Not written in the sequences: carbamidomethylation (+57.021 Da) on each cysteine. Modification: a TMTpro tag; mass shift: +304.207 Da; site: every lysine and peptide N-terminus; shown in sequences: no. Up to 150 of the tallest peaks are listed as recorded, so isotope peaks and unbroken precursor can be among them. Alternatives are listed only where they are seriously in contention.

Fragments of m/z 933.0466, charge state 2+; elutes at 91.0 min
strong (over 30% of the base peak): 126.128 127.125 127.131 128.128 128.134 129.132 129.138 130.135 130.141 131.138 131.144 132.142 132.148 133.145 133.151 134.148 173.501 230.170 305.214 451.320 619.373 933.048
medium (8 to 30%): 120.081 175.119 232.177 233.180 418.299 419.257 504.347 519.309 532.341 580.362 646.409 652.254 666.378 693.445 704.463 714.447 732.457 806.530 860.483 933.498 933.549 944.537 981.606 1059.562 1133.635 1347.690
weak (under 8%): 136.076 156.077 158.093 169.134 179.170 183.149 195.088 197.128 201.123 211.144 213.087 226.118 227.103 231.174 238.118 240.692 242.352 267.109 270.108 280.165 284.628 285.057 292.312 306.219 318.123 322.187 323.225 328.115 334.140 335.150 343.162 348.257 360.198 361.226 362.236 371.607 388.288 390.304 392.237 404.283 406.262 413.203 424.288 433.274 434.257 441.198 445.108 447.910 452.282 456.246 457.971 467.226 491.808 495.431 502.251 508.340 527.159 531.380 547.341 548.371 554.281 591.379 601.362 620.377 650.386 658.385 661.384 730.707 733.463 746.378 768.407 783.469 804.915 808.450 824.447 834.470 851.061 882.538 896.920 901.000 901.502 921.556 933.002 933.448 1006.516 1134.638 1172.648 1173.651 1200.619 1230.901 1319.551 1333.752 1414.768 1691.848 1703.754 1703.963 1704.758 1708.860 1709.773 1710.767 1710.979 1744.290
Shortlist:
* GGLSLPDDILEK | 99%
Theoretical neutral mass: 1864.0803 Da; Explained intensity: 76%; From protein: A-kinase anchor protein 6 (Akap6, Q9WVC7); Organism: Rattus norvegicus; Measured neutral mass: 1864.079 Da
Fragment ions: reporter (126.128), reporter (127.125), reporter (127.131), reporter (128.128), reporter (128.134), reporter (129.132), reporter (129.138), reporter (130.135), reporter (130.141), reporter (131.138), reporter (131.144), reporter (132.142), reporter (132.148), reporter (133.145), reporter (133.151), reporter (134.148), intact tag (305.214), intact tag isotope (306.219), internal PDD (328.115), b1 (362.236), internal SLPD (413.203), b2 (419.257), internal LPDD (441.198), y1 (451.320), a3 (504.347), b3 (532.341), internal PDDIL (554.281), y2 (580.362), a4 (591.379), b4-H2O (601.362), b4 (619.373), b4 isotope (620.377), y3 (693.445), a5 (704.463), b5-H2O (714.447), b5 (732.457), b5 isotope (733.463), y4 (806.530), y5 (921.556), prec++ (933.048), prec++ isotope (933.549), b7 (944.537), b8 (1059.562), y7 (1133.635), y7 isotope (1134.638), b9 (1172.648), b9 isotope (1173.651), y9 (1333.752), b11 (1414.768)

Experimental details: Source species: Rattus norvegicus. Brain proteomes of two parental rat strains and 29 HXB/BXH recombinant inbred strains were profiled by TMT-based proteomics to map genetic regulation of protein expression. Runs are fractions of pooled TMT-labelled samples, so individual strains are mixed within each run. Recorded for this sample: material: whole brain. Digestion: trypsin. Acquired on Orbitrap Fusion with HCD.